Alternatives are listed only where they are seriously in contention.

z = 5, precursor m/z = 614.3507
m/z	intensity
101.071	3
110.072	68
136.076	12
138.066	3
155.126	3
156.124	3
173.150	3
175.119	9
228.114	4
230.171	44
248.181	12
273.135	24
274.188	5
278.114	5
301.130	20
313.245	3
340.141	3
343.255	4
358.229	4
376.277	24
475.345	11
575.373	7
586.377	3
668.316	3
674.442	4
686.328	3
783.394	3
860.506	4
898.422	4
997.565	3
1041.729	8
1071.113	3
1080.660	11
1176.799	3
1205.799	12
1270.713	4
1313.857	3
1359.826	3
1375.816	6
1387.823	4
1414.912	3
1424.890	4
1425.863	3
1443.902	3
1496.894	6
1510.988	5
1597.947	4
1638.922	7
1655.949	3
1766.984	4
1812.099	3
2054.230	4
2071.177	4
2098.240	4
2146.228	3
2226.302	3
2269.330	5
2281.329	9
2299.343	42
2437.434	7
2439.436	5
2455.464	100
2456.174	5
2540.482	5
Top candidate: HYGGLTGLNK[TMT6plex]AETAAK[TMT6plex]HGEAQVK[TMT6plex]
ID confidence: very high
Mods: a TMT 6/10/11-plex tag on K10, a TMT 6/10/11-plex tag on K16 and a TMT 6/10/11-plex tag on K23 | Precursor error: -0.4 ppm | Bonds covered: 14 of 22 | Residues whose order the peaks leave open: H1-Y2, G3-L5, N9-K10, A11-E12, A15-K16, G18-E19, A20-Q21
Fragment annotation:
  110.072 imm(H)
  230.171 whole tag
  376.277 y1
  273.135 a2
  301.130 b2
  136.076 imm(Y)
  475.345 y2
  1496.894 y10
  2439.436 y17
  2269.330 y15
  278.114 internal YGG
  2540.482 y18
  1597.947 y11
  2071.177 b16
  860.506 y6
  674.442 y4
  1270.713 b10
  686.328 b7
  997.565 y7
  101.071 imm(Q)
  1425.863 y9
  586.377 y3-NH3
  340.141 b3-H2O
  668.316 b7-H2O

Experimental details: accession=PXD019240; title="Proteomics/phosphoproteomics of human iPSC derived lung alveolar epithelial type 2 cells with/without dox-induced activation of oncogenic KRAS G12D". Material from Homo sapiens was analysed. The sample: strain: iPSC line with NKX2-1 GFP and SFTPC tdTomato reporters; material: iPSC-derived alveolar epithelial type 2 cells; genotype: doxycycline-inducible KRAS G12D in AAVS1; extract: whole proteome; tmt mix: doxycycline vs vehicle. Peptides were produced with trypsin as the protease. The measurements were made on Q Exactive HF-X. Where isotope peaks gave a fragment's charge, it was converted to its singly charged m/z.